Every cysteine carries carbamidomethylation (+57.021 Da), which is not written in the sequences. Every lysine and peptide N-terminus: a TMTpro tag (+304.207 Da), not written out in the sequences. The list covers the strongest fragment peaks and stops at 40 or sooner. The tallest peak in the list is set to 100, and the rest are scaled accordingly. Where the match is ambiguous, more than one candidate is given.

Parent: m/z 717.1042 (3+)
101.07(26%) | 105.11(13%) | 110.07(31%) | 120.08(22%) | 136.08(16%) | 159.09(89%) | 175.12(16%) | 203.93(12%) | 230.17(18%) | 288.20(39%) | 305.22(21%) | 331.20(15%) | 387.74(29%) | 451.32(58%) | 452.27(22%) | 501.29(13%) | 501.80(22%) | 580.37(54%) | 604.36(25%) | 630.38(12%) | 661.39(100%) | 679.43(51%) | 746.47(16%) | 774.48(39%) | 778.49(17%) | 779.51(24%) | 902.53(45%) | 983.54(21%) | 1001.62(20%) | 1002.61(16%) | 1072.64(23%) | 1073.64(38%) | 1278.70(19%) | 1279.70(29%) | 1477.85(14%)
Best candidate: GLEGLQVAWLVVEK - very strong, 99%
Elemental formula: C88[13C]14H167N19[15N]4O26
Intensity explained: 55%
Species: Mus musculus
Neutral mass: 2148.291 Da
Residues whose order the peaks leave open: G1-E3, V7-A8, W9-L10
Interpreted peaks: 451.32 y1; 580.37 y2; 679.43 y3; 778.49 y4; 604.36 b3; 661.39 b4; 774.48 b5; 902.53 b6; 1072.64 b8; 746.47 a5; 101.07 Q immonium; 159.09 W immonium; 305.22 tag ion

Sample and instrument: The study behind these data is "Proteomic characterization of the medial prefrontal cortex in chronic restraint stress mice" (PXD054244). Organism(s): Mus musculus. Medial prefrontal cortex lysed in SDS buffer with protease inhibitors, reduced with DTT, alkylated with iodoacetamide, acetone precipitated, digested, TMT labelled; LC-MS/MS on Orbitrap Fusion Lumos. Sample conditions: material: medial prefrontal cortex. The proteins were cleaved with trypsin. Instrument for these spectra: Orbitrap Fusion Lumos.